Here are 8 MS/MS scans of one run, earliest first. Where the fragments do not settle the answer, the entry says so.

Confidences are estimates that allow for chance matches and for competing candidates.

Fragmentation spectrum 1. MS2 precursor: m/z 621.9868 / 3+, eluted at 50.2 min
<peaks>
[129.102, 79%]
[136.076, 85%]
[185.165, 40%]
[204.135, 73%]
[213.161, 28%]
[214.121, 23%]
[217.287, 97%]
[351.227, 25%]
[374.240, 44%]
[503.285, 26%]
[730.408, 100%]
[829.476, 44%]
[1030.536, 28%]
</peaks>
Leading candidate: VTQKN[+0.9840]GNYEVNIEGLGK
Probability correct: 75%
Alternative assignments: VTQKNGN[+0.9840]YEVNIEGLGK [10%]
Measured neutral mass: 1862.939 Da
Fragment matches (first sequence):
129.102: y1-H2O
136.076: Y immonium
204.135: y2
214.121: internal VN
374.240: y4
503.285: y5
730.408: y7
829.476: y8

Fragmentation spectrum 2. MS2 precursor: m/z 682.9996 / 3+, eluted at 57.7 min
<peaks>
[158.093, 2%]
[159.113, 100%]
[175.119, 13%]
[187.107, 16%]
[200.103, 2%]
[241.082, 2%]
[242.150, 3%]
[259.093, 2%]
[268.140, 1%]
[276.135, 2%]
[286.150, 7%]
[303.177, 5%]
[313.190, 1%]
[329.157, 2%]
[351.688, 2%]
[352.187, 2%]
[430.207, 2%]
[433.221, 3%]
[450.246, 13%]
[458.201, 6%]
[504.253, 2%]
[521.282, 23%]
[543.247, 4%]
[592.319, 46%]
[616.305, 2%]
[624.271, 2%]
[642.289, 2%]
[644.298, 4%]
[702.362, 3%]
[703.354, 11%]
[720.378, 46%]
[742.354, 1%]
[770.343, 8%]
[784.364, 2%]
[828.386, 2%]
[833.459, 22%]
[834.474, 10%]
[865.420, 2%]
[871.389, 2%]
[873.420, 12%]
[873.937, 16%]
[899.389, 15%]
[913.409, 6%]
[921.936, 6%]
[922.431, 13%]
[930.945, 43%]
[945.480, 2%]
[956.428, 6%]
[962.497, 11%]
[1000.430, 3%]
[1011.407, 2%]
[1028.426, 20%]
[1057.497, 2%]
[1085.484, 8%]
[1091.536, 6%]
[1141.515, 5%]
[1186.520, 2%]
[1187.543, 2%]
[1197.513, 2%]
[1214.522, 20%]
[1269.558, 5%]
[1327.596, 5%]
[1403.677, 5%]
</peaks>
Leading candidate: SVN[+0.9840]GREPSQEELQAAFQR
Probability correct: 90%
Theoretical neutral mass: 2045.9766 Da
Mass error: +0.2 ppm
Bonds covered: 13 of 17
Measured neutral mass: 2045.977 Da
Fragment matches:
158.093: y1-NH3
159.113: a2
175.119: y1
187.107: b2
200.103: internal QA
241.082: internal EE-H2O
242.150: internal LQ
259.093: internal EE
276.135: internal FQ
286.150: y2-NH3
303.177: y2
329.157: internal N[+0.9840]GR
352.187: y6-NH3++
433.221: y3-NH3
450.246: y3
458.201: internal N[+0.9840]GRE
504.253: y4-NH3
521.282: y4
543.247: b10++
592.319: y5
616.305: a6
644.298: b6
702.362: y12++
703.354: y6-NH3
720.378: y6
828.386: b8
833.459: y7
873.420: y15++
921.936: y16-H2O++
922.431: y16-NH3++
930.945: y16++
945.480: y8-NH3
956.428: b9
962.497: y8
1085.484: b10
1091.536: y9
1197.513: b11-NH3
1214.522: b11
1327.596: b12
1403.677: y12

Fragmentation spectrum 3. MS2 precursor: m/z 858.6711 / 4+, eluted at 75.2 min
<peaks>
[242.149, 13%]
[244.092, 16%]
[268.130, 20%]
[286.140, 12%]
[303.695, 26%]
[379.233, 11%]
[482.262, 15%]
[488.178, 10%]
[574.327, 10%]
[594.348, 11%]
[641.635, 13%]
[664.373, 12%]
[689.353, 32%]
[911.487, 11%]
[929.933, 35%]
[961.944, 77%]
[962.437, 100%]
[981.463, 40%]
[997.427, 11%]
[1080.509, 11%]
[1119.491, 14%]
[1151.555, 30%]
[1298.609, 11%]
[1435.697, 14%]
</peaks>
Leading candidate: VAAPSTPVSITGLNEAPM[+15.9949]AGDHFAVYEDEKAAR with an M+1 precursor
Probability correct: 40%
Alternative assignments: VAAPSTPVSITGLN[+0.9840]EAPM[+15.9949]AGDHFAVYEDEKAAR [20%]
Measured neutral mass: 3430.655 Da (M+1 peak)
Fragment matches (first sequence):
242.149: b3
244.092: internal NE
268.130: internal PST-H2O
286.140: internal PST
482.262: internal PSTPV
488.178: internal PM[+15.9949]AGD
574.327: y5
641.635: y17+++
689.353: y6
929.933: y17-CH4SO++
961.944: y17++
981.463: y8
1151.555: y10
1298.609: b26-NH3++
1435.697: y12

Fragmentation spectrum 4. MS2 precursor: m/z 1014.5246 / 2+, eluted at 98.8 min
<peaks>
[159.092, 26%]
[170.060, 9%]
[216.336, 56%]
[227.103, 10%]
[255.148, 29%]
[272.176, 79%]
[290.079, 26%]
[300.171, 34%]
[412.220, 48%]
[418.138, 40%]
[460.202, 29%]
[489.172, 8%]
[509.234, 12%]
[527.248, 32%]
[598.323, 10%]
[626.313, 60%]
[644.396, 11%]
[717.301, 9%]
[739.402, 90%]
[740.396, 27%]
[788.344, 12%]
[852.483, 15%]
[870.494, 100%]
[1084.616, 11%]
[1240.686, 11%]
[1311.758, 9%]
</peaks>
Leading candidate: WIC[+57.0215]EQAGVTLPEGKDVLL
Probability correct: 90%
Theoretical neutral mass: 2027.0398 Da
Mass error: -2.5 ppm
Bonds covered: 7 of 17
Measured neutral mass: 2027.035 Da
Fragment matches:
159.092: W immonium
227.103: internal PE
272.176: a2
290.079: internal C[+57.0215]E
300.171: b2
412.220: internal PEGK
418.138: internal C[+57.0215]EQ
460.202: b3
527.248: internal PEGKD
626.313: internal PEGKDV
644.396: y6
717.301: b5
788.344: b6
852.483: y8-H2O
870.494: y8
1084.616: y10
1311.758: y13

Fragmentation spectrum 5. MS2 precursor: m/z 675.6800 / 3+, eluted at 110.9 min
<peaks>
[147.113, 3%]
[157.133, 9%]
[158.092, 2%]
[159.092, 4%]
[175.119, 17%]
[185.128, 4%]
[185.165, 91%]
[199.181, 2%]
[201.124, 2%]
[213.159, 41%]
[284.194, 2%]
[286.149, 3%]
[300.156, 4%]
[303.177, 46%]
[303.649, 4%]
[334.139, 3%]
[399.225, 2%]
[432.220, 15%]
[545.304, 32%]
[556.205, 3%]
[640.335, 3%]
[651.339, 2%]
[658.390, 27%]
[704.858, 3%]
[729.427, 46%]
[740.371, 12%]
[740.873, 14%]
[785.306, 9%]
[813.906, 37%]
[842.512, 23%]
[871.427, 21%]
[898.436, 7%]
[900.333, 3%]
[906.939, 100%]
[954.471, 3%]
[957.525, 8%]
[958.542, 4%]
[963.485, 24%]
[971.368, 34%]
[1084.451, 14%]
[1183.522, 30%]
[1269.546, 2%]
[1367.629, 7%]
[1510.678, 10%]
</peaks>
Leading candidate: VLADFAEATQDIAIIEQR + a sodium ion in place of a proton (+21.982 Da) (site open)
Probability correct: 90%
Measured neutral mass: 2024.018 Da
Fragment matches:
157.133: internal LA-CO
158.092: y1-NH3
175.119: y1
185.128: internal LA
185.165: a2
213.159: b2
284.194: b3
286.149: y2-NH3
300.156: internal LAD
303.177: y2
334.139: internal ADF
399.225: b4
432.220: y3
545.304: y4
658.390: y5
704.858: y12++
729.427: y6
740.371: y13++
740.873: y13++ M+1
813.906: y14++
842.512: y7
871.427: y15++
898.436: y16-NH3++
906.939: y16++
954.471: y17-H2O++
957.525: y8
963.485: y17++
1183.522: b11
1367.629: b13

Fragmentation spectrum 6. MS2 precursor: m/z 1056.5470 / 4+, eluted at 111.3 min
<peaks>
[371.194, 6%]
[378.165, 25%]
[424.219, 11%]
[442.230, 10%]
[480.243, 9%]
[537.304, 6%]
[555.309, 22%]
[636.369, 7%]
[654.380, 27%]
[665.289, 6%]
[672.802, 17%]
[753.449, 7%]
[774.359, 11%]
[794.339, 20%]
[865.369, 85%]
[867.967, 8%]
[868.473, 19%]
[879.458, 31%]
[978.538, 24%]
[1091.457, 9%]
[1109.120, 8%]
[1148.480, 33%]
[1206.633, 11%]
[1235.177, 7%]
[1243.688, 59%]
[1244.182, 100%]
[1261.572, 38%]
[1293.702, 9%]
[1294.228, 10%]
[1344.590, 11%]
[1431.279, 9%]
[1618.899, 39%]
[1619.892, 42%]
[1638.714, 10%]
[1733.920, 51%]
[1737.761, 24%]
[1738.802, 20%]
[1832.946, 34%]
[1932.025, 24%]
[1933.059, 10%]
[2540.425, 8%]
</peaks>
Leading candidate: SHPDEVEAPEGITFEVPTATAIVVN[+0.9840]GINKEVVGQTAAYIR
Probability correct: 85%
Theoretical neutral mass: 4222.1434 Da
Mass error: +3.7 ppm
Bonds covered: 16 of 39
Measured neutral mass: 4222.159 Da
Fragment matches:
371.194: internal PTAT
378.165: internal TFE
442.230: internal PTATA
665.289: b6
672.802: b13-H2O++
794.339: b7
865.369: b8
879.458: y8
978.538: y9
1091.457: b10
1109.120: y21++
1148.480: b11
1206.633: y11
1235.177: y24-NH3++
1243.688: y24++
1244.182: y24++ M+1
1261.572: b12
1344.590: b13-H2O
1431.279: y27++
1618.899: y15
1619.892: y15 M+1
1638.714: b15
1733.920: y16
1932.025: y18

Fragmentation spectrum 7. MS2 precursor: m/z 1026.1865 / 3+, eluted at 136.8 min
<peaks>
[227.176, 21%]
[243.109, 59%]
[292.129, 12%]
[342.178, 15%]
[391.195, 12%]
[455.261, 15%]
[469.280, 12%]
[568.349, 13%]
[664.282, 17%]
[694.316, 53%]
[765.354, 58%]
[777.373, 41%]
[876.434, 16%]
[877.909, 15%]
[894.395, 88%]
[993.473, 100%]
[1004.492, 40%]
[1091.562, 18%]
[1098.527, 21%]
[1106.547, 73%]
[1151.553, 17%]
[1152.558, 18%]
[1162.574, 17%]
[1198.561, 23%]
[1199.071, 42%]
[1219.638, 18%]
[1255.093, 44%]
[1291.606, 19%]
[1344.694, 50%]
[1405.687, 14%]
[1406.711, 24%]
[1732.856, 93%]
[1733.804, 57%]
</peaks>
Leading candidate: LLNQVIAENLVDPETGEILVEAGTEMTR plus a sodium ion in place of a proton (+21.982 Da), site not determined
Probability correct: 40%
Measured neutral mass: 3075.538 Da
Fragment matches:
227.176: b2
243.109: internal NQ
342.178: internal NQV
455.261: internal LNQV
469.280: b4
568.349: b5
694.316: y6
765.354: y7
894.395: y8
993.473: y9
1098.527: y20++
1106.547: y10
1198.561: y22++
1199.071: y22++ M+1
1219.638: y11
1255.093: y23++
1344.694: b12
1405.687: y13
1732.856: y16

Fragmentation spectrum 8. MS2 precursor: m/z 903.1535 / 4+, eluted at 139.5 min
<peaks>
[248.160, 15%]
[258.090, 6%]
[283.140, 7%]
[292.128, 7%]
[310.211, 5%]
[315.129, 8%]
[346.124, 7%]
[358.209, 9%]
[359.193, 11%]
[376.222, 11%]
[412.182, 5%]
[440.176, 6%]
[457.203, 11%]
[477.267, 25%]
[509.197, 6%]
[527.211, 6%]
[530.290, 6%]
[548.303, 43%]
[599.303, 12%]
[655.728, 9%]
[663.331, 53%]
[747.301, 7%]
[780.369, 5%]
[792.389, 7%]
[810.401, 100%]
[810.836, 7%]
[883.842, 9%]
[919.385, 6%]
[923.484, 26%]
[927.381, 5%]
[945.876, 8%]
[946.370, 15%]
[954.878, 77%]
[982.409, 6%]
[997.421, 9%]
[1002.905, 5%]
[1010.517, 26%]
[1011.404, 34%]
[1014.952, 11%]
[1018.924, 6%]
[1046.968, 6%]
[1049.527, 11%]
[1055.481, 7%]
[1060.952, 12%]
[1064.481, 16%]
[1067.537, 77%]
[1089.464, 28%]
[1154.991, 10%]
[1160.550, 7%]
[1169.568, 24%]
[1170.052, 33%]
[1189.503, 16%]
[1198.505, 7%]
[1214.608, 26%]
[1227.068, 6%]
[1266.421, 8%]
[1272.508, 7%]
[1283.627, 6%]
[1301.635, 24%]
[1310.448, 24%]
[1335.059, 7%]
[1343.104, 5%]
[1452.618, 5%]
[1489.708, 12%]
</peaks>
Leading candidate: AAANESYGYTEDPIVSSDIVGMSFGSLFDATQTK with a calcium ion in place of two protons (+37.947 Da); the site is not settled
Probability correct: 90%
Measured neutral mass: 3608.585 Da
Fragment matches:
248.160: y2
292.128: internal SFG
310.211: internal PIV
315.129: internal ANE
346.124: internal TED
358.209: y3-H2O
359.193: y3-NH3
376.222: y3
440.176: b5-NH3
457.203: b5
477.267: y4
527.211: b6-NH3
530.290: y5-H2O
548.303: y5
663.331: y6
747.301: b8-NH3
792.389: y7-H2O
810.401: y7
923.484: y8
927.381: b9
1010.517: y9
1011.404: b10-NH3
1014.952: y19++
1049.527: y10-H2O
1055.481: y20-H2O++
1064.481: y20++
1067.537: y10
1160.550: y22-H2O++
1169.568: y22++
1214.608: y11
1227.068: y23++
1272.508: b12
1283.627: y12-H2O
1301.635: y12
1489.708: y14

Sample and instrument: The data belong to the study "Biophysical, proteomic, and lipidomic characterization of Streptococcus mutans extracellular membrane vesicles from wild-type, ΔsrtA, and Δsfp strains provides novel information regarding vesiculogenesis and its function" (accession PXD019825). Derived from Streptococcus mutans serotype C. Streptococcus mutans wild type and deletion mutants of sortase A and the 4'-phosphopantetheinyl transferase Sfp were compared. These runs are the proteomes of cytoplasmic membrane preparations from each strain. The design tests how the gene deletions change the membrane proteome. Bligh and Dyer protein extraction, trypsin/Lys-C digestion, nanoLC on C18 with a 260 min gradient, Q Exactive HF Orbitrap, label-free, data-dependent acquisition. Conditions of this sample: material: cytoplasmic membrane; medium: Terleckyj defined medium; genotype: sfp deletion. The proteins were cleaved with trypsin. Which instrument? Q Exactive HF.